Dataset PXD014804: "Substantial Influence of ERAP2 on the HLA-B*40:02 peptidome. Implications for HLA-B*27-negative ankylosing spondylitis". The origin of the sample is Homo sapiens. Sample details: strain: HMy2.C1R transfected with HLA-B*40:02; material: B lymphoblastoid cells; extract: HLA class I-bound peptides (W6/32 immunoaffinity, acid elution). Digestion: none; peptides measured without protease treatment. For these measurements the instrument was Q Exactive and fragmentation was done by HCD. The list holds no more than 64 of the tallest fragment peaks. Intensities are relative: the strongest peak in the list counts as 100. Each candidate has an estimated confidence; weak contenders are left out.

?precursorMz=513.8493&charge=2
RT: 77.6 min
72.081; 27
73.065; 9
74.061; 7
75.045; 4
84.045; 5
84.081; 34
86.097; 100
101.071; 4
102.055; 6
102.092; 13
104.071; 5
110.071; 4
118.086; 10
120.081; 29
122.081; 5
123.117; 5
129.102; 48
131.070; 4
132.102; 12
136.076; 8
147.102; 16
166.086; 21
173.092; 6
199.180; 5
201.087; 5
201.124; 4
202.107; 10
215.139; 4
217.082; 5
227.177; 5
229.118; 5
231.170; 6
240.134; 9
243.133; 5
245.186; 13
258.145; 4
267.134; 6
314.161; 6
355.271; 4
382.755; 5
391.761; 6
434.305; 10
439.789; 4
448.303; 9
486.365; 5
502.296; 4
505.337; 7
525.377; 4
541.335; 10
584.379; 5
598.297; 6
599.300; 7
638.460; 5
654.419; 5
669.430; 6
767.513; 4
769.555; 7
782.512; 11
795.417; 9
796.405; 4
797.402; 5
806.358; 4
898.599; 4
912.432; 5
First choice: KEIVAIKIL (0.85); alternatively anything else (0.15)
Calculated monoisotopic mass: 1025.6849 Da | Mass error: -0.8 ppm | Bonds covered: 6 of 8
Fragment ions: {"72.081": "immonium V", "84.045": "immonium E-H2O", "84.081": "immonium K-NH3", "86.097": "immonium L/I", "102.055": "immonium E", "132.102": "y1", "227.177": "y2-H2O", "240.134": "b2-H2O", "245.186": "y2", "258.145": "b2", "355.271": "y3-H2O", "382.755": "b7-H2O 2+", "391.761": "b7 2+", "439.789": "b8-NH3 2+", "448.303": "b8 2+", "486.365": "y4", "505.337": "prec-NH3 2+", "541.335": "b5", "654.419": "b6", "769.555": "y7", "782.512": "b7", "898.599": "y8"}